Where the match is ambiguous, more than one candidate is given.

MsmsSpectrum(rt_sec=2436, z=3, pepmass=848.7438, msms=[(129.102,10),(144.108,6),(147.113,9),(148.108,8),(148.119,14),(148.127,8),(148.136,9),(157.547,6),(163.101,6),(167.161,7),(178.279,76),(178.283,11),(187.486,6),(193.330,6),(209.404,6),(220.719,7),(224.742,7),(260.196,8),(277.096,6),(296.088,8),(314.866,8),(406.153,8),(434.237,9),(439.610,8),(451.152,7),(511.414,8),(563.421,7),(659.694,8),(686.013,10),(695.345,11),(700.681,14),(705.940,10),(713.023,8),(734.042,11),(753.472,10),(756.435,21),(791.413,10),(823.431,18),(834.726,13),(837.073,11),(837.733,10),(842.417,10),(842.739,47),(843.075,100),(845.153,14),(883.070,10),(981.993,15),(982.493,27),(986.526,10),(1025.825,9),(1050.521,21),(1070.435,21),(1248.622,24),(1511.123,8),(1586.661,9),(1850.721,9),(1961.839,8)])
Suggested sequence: ETDVHTTDGNILDFTEPNRELK
Match probability: 90%
Modifications: none
Error: -1.7 ppm
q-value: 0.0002
Neutral mass: 2543.210 Da
Matched peaks:
y1-18 129.102
y1 147.113
y2 260.196
y7-18^2+ 434.237
y6 756.435
y14^2+ 823.431
p-18^3+ 842.739
p-17^3+ 843.075
y17^2+ 981.993
y17^2+ iso1 982.493
y8 986.526
y18^2+ 1050.521
b10 1070.435
y10 1248.622

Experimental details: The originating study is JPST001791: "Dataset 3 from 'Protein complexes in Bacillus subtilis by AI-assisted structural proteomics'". Sample organism: Bacillus subtilis subsp. subtilis str. 168. Sample details: strain: 168; material: cells, soluble proteome; treatment: in-cell crosslinking with DSSO; extract: crosslinked peptides enriched by cation exchange and size exclusion chromatography. Protease: trypsin. Note that the instrument was Orbitrap Fusion Lumos.